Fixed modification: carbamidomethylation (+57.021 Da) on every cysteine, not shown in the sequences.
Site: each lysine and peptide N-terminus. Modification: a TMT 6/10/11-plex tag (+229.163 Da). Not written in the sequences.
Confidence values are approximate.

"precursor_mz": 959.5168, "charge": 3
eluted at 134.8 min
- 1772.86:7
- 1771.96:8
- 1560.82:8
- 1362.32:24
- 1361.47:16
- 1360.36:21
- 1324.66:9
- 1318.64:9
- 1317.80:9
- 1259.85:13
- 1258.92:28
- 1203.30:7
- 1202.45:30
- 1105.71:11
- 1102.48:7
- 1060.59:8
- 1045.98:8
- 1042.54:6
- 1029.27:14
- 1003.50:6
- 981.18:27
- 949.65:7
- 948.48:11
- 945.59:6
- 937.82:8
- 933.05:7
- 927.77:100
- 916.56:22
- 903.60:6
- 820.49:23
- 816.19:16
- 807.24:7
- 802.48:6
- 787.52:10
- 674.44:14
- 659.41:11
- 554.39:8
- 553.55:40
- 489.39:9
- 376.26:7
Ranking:
1. MISLIESGWAQNPDERPSFLK, probability 99%
Elemental formula: C124[13C]8H208N30[15N]2O37S; Precursor mass error: -0.8 ppm; Share of listed intensity explained: 56%; Cleavages seen: 13 of 20; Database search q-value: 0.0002; From protein: Receptor-interacting serine/threonine-protein kinase 2 (RIPK2, O43353); Species: Homo sapiens
Ion assignments:
- 1772.86:7 = b14 isotope
- 1771.96:8 = b14
- 1560.82:8 = ?
- 1362.32:24 = ?
- 1361.47:16 = ?
- 1360.36:21 = ?
- 1324.66:9 = ?
- 1318.64:9 = ?
- 1317.80:9 = y9
- 1259.85:13 = ?
- 1258.92:28 = y20++
- 1203.30:7 = ?
- 1202.45:30 = y19++
- 1105.71:11 = y7
- 1102.48:7 = y17++
- 1060.59:8 = b8
- 1045.98:8 = y16++
- 1042.54:6 = b8-H2O
- 1029.27:14 = b16++
- 1003.50:6 = b7
- 981.18:27 = y15++
- 949.65:7 = ?
- 948.48:11 = ?
- 945.59:6 = ?
- 937.82:8 = y14++
- 933.05:7 = ?
- 927.77:100 = ?
- 916.56:22 = b6
- 903.60:6 = ?
- 820.49:23 = y5
- 816.19:16 = y12++
- 807.24:7 = ?
- 802.48:6 = y5-H2O
- 787.52:10 = b5
- 674.44:14 = b4
- 659.41:11 = b10++ or y9++
- 554.39:8 = ?
- 553.55:40 = y7++
- 489.39:9 = y2
- 376.26:7 = y1

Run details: Sample source (organism): Homo sapiens. Sample details: fraction: 2. Digestion enzyme: trypsin. Instrument = Orbitrap Fusion Lumos; fragmentation = CID. Fragments were measured at unit resolution, so match them within 0.5 m/z.